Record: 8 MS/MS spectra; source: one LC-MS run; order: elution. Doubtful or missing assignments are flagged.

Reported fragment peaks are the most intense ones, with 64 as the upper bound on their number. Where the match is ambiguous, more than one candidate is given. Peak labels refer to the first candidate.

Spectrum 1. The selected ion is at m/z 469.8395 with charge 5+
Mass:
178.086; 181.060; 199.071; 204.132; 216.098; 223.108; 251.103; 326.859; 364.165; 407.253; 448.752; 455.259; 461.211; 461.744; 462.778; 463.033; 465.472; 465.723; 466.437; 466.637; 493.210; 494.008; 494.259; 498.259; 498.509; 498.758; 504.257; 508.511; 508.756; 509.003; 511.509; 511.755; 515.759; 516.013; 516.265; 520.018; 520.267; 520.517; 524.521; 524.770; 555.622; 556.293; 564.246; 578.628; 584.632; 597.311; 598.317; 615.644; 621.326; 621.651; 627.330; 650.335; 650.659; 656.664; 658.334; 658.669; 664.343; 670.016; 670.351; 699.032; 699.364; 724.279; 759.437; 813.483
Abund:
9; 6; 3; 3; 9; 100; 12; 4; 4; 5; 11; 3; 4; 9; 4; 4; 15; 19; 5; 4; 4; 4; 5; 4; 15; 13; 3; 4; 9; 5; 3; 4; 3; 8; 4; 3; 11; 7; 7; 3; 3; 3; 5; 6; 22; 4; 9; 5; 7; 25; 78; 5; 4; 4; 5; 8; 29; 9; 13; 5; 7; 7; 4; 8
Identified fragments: y14+++ 598.317, y15+++ +S 627.330, y16+++ +Q 670.016, y17+++ +S 699.032, b2 +SY 251.103, a2 223.108, precursor-NH3^5 466.437, precursor-NH3^5 13C 466.637, y16+++ 13C 670.351, y17+++ 13C 699.364
Potential peptides: {"SYSQSSNLFRHQRRHNAEK": "about even"}

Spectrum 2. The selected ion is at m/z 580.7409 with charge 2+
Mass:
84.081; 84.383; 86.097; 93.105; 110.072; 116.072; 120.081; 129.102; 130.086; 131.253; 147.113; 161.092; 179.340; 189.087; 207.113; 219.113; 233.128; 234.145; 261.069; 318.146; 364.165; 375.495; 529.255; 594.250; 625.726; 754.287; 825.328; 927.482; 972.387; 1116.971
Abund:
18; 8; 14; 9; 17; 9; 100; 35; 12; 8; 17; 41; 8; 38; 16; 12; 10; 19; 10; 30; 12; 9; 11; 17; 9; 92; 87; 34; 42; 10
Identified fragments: y1 +K 147.113, y3 +C(cam)G 364.165, y5 +TE 594.250, y6 +C(cam) 754.287, y7 +A 825.328, y8 +F 972.387, b2 +TS 189.087, y1-H2O 129.102, y1-NH3 130.086, b3-H2O 318.146, a2 161.092, FA internal 219.113, immonium K-NH3 84.081, immonium F 120.081
Potential peptides: {"TSFAC(cam)TEC(cam)GK": "almost certain"}
Modifications: carbamidomethylation on C5 and carbamidomethylation on C8
Share of listed intensity explained: 73%

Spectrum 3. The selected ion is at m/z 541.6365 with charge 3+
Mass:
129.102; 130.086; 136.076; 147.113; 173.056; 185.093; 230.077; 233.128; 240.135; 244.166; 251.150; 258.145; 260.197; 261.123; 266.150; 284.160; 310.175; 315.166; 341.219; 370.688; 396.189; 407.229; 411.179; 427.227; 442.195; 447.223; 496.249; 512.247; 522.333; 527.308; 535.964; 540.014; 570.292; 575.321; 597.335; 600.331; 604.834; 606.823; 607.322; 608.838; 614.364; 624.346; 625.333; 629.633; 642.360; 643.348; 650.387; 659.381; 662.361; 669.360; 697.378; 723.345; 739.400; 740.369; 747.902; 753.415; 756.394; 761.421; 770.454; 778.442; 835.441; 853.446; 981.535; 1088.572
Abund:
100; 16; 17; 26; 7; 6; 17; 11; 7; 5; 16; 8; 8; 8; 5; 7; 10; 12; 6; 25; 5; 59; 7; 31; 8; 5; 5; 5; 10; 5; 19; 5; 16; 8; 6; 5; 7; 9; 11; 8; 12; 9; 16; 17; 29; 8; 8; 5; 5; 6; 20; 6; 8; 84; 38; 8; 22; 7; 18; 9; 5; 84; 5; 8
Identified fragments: y1 +K 147.113, y2 +Y 310.175, y3 +P 407.229, y4 +Y 570.292, y5 +V 669.360, y6 +S 756.394, y7 +P 853.446, y7++ 427.227, y8 +K 981.535, y11++ +GGL 604.834, y13++ +AN 697.378, y14++ +T 747.902, b7 642.360, b8 +K 770.454, b11++ +PSV 527.308, b12++ +Y 608.838, y1-H2O 129.102, y1-NH3 130.086, y7-H2O 835.441, b3-NH3 284.160, b6-NH3 512.247, b7-H2O 624.346, b7-NH3 625.333, b12-NH3++ 600.331, a7 614.364, precursor-NH3+++ 535.964, PS internal 185.093, YP-CO internal 233.128, YP internal 261.123, PSVY internal 447.223, immonium Y 136.076
Potential peptides: {"KTANGGLKPSVYPYK": "almost certain"}
Modifications: none
Share of listed intensity explained: 63%

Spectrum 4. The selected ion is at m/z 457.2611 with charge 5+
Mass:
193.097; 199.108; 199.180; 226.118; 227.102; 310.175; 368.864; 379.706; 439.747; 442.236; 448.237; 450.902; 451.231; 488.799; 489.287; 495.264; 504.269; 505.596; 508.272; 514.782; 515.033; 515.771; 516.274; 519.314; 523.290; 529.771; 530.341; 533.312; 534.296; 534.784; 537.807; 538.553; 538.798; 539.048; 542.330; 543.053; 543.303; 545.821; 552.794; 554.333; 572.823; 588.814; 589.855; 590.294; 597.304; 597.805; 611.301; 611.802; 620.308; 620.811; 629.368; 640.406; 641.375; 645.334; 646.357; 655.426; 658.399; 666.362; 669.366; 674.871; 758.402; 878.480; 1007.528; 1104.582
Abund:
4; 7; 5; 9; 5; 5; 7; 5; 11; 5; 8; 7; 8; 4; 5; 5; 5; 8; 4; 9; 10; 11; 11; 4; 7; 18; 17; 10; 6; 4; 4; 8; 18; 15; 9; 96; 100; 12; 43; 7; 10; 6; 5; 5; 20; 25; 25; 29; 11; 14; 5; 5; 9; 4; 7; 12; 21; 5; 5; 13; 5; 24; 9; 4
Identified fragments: y4 530.341, y5 +Q 658.399, y7 +GY 878.480, y7++ 439.747, y8 +E 1007.528, y8++ 504.269, y9 +P 1104.582, y9++ 552.794, y9+++ 368.864, y11++ +NA 645.334, y13+++ +PQ 505.596, b10++ 554.333, b11++ +A 589.855, y5-NH3 641.375, y8-H2O++ 495.264, b9-NH3++ 488.799, b10-NH3++ 545.821, a2 199.180
Potential peptides: {"ILRLSGKPQNAPEGYQNRLK": "highly likely"}
Modifications: none
Share of listed intensity explained: 25%

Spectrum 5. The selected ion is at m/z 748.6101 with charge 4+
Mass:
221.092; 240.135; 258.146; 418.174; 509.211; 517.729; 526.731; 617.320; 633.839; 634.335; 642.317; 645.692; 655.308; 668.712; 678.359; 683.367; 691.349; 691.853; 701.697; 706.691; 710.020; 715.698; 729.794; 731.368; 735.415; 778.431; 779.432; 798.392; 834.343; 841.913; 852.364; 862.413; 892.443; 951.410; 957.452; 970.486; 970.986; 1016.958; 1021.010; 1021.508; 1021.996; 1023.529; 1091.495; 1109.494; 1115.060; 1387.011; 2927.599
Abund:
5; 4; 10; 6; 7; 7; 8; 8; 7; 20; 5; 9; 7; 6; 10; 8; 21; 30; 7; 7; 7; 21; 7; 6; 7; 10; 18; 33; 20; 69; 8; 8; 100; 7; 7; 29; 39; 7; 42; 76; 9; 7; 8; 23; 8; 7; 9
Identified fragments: y10++ 633.839, y11++ +D 691.349, y13++ +VD 798.392, y14++ +S 841.913, y15++ +T 892.443, y17++ +GV 970.486, y18++ +T 1021.010, b2 +YG 221.092, b9 852.364, b10 +V 951.410, b12 +TG 1109.494, b9-H2O 834.343, b12-H2O 1091.495, VTG-H2O internal 240.135, VTG internal 258.146, y11++ 13C 691.853, y17++ 13C 970.986, y18++ 13C 1021.508
Potential peptides: {"YGSGSGQQSVTGVTSVDDSNSYWRIRGK": "highly likely"}
Modifications: none
Share of listed intensity explained: 68%

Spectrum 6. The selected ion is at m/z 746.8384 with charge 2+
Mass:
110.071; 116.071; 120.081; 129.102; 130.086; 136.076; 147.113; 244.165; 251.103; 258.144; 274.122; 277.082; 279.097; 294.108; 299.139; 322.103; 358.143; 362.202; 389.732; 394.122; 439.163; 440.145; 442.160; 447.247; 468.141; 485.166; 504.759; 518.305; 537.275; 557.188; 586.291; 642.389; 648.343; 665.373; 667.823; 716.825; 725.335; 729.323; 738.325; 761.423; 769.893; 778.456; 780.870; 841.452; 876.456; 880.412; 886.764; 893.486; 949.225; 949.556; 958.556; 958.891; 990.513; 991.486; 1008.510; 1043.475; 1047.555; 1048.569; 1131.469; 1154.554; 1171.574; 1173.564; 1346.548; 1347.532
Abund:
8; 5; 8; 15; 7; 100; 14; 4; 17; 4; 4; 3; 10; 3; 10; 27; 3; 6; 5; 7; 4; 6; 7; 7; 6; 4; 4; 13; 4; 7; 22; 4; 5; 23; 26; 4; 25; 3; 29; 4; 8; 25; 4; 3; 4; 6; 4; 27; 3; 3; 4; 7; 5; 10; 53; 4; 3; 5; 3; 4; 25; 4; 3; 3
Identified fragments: y1 +K 147.113, y3 +SQ 362.202, y4 +R 518.305, y5 +F 665.373, y6 +L 778.456, y6++ 389.732, y7 +D 893.486, y7++ 447.247, y8 +D 1008.510, y8++ 504.759, y9 +Y 1171.574, y9++ 586.291, y10++ +Y 667.823, b2 +(carb)-DY 322.103, b3 +Y 485.166, b8 1131.469, y1-H2O 129.102, y1-NH3 130.086, y2-NH3 258.144, y5-NH3 648.343, y6-NH3 761.423, y7-NH3 876.456, y8-NH3 991.486, y9-NH3 1154.554, a2 294.108, precursor-NH3++ 738.325, YD-CO internal 251.103, YD internal 279.097, YDD internal 394.122, YYD internal 442.160, YYDD internal 557.188, immonium F 120.081, immonium Y 136.076
Potential peptides: {"(carb)-DYYDDLFRSQK": "almost certain"}
Modifications: carbamylation on the N-terminus
Share of listed intensity explained: 76%

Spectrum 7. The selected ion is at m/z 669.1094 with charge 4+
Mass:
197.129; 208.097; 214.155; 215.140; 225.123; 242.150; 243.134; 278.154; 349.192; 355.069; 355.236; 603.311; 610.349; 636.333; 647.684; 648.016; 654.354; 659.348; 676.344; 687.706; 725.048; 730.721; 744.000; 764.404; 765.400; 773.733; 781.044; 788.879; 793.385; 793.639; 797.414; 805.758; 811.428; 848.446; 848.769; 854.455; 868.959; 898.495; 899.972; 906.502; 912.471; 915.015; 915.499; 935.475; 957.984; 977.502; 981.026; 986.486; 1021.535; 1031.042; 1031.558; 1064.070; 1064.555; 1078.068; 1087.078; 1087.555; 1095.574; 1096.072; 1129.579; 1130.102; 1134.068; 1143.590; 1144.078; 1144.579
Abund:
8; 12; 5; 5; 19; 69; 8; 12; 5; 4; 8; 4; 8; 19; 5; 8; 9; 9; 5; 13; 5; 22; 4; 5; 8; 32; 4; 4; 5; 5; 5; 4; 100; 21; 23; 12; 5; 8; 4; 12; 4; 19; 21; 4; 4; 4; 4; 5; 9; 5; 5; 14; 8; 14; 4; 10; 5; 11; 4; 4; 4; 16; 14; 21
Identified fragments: y2 +MK 278.154, y3 +A 349.192, y16++ 915.015, y16+++ 610.349, y18+++ +TM 687.706, y19++ +E 1095.574, y19+++ 730.721, y20+++ +E 773.733, y21+++ +L 811.428, b2 +LQ 242.150, b3 +L 355.236, y16-NH3++ 906.502, b2-NH3 225.123, a2 214.155, IT-H2O internal 197.129, IT internal 215.140, LE internal 243.134, y19++ 13C 1096.072
Potential peptides: {"LQLEETMPSPYGRRIIPEITAMK": "highly likely"}
Modifications: none
Share of listed intensity explained: 49%

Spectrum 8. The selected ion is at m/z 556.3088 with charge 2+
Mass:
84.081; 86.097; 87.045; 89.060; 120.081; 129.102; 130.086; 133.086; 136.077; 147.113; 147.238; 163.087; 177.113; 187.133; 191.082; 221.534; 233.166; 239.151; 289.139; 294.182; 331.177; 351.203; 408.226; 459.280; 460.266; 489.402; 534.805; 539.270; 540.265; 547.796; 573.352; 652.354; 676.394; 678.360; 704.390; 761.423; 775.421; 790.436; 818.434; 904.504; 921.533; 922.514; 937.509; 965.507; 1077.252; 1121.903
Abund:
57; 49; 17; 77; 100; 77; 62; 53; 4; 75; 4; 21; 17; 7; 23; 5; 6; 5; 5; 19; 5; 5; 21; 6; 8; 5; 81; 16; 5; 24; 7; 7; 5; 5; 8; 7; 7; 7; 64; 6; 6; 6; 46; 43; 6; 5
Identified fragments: y1 +K 147.113, y2 +F 294.182, y3 +G 351.203, y4 +G 408.226, y5 +M 539.270, y6 +L 652.354, y8 +LR 921.533, b1 +(carb)-F 191.082, b3 +LR 460.266, b4 +L 573.352, b5 +M 704.390, b6 +G 761.423, b7 +G 818.434, b8 +F 965.507, y1-H2O 129.102, y1-NH3 130.086, y8-NH3 904.504, a1 163.087, a5 676.394, a7 790.436, a8 937.509, precursor-NH3++ 547.796, immonium K-NH3 84.081, immonium L/I 86.097, immonium F 120.081
Potential peptides: {"(carb)-FLRLMGGFK": "almost certain"}
Modifications: carbamylation on the N-terminus
Share of listed intensity explained: 70%

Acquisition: Sample from Homo sapiens. Sample conditions: strain: U2OS; treatment: hydroxyurea; time: 2 h; extract: His10-SUMO-2 conjugate purification (denaturing). The digest was prepared with trypsin. Precursors were fragmented using HCD.